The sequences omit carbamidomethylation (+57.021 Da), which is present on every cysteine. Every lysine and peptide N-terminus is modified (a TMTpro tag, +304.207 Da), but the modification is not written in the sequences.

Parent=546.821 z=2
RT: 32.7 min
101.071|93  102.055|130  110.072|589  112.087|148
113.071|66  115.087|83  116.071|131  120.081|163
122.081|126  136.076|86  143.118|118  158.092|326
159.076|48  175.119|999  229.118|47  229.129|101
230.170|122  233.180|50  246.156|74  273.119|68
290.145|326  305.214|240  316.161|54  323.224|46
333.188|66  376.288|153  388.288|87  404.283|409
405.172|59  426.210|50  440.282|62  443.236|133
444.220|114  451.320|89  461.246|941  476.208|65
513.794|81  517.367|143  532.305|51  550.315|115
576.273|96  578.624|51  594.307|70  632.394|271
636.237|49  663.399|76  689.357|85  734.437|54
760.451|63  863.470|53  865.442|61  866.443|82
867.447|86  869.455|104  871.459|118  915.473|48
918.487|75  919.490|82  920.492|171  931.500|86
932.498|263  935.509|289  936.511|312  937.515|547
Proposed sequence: VLDQSAR
Estimated probability: 99%
Chemical formula: C40[13C]7H82N12[15N]2O15 | Theoretical neutral mass: 1091.6260 Da | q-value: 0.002 | From protein: Programmed cell death protein 5 (PDCD5, O14737) | Taxon: Homo sapiens | Specificity: one end was not made by the enzyme | Order not fixed by the main ion series: none
Assignments: y1 at 175.119, y2 at 246.156, y3 at 333.188, y4 at 461.246, y5 at 576.273, y6 at 689.357, b1 at 404.283, b2 at 517.367, b3 at 632.394, b4 at 760.451, y1-NH3 at 158.092, y2-NH3 at 229.129, y3-NH3 at 316.161, y4-H2O at 443.236, y4-NH3 at 444.220, a1 at 376.288, int(SA) at 159.076, int(LD) at 229.118, imm Q at 101.071, imm R-NH3 at 112.087, whole tag at 305.214

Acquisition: The specimen is from Homo sapiens. Sample details: strain: PC3; fraction: 7. The peptides result from digestion with trypsin. Setup: Q Exactive, HCD.